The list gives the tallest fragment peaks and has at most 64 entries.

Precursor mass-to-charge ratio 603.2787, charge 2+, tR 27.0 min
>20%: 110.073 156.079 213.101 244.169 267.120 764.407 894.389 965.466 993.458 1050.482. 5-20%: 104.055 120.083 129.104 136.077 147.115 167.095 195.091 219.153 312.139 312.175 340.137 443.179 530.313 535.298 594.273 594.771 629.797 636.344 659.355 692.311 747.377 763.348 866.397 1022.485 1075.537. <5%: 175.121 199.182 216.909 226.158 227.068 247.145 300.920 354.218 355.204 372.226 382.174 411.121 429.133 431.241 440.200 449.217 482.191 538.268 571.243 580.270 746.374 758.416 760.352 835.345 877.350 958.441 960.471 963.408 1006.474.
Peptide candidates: {"RYENEAMVGH": "firm, 99%"}
Modifications: none; Elemental formula: C50H76N16O17S; Calculated mass: 1204.5295 Da; Backbone bonds with an ion: 6 of 9; From protein: Aldo/keto reductase (ytbE, A0A1D2LK16); Species: Brochothrix thermosphacta; Neutral mass: 1204.543 Da; Order taken from the database: R1-E3, N4-E5
Annotated peaks: 156.079 [y1], 213.101 [y2], 1050.482 [b9], 110.073 [H immonium], 894.389 [b7], 965.466 [a8], 993.458 [b8], 763.348 [b6], 104.055 [M immonium], 195.091 [y2-H2O], 866.397 [a7], 692.311 [b5], 1022.485 [a9], 136.077 [Y immonium], 594.771 [p-NH3^2], 594.273 [p-H2O^2], 382.174 [b6^2], 449.217 [b3]

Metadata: Sample conditions: material: bacterial cells; medium: meat simulation medium; time: exponential growth phase. Digestion enzyme: trypsin. Run on Q Exactive HF-X, fragmented with HCD.